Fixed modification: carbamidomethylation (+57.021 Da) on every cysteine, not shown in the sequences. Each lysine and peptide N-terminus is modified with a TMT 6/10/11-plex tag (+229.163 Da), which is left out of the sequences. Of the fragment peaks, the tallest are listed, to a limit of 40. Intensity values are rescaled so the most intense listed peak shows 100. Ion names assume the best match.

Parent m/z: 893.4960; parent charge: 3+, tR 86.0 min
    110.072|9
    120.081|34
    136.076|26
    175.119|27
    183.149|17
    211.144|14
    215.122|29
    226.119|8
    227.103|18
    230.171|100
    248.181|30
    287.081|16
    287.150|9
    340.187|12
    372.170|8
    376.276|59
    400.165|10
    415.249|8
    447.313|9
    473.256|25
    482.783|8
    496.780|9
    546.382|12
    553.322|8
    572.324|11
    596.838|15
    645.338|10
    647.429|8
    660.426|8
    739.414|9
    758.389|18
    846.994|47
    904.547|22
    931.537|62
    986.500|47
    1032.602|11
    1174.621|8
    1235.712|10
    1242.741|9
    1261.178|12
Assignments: 376.28 is y1+ +K; 546.38 is y3+ +GL; 660.43 is y4+ +N; 904.55 is y6+ +PF; 1032.60 is y8+ +GA; 1242.74 is y10+ +PI; 846.99 is y13++ +FRF; 473.26 is b3+ +GGE; 572.32 is b4+ +V; 758.39 is b6+ +GE; 986.50 is b8+ +LD; 645.34 is b10++ +FR; 226.12 is GAP internal; 120.08 is imm F; 230.17 is whole tag
Leading candidate: GGEVGELDFRFPIGAPFNGLK - very strong, 99%
Modifications: only the fixed ones; Bonds covered: 11 of 20

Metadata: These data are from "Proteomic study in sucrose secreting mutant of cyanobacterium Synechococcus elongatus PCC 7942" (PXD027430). Taxon: Synechococcus elongatus PCC 7942 = FACHB-805. Recorded for this sample: strain: PCC 7942. Proteolytic enzyme: trypsin. For these measurements the instrument was Q Exactive HF.